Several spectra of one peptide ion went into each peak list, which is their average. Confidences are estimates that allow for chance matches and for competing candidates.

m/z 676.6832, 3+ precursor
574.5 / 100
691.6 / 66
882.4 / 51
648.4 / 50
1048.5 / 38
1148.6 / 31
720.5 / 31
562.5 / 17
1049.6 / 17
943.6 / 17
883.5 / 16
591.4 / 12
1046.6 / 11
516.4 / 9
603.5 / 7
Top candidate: [iTRAQ4plex]-LIEPFC[Carbamidomethyl]SGVYAGDPSK[iTRAQ4plex]
Chance of being right: 60%
Close rivals: other - 40%
Peak annotations: 574.5: b9++, 691.6: b11++, 1048.5: b8, 562.5: y10++, 1049.6: b8 iso1

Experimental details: Biological source: Arabidopsis thaliana. Ions fragmented via CID. Low-resolution MS/MS; allow 0.5 m/z on fragment masses.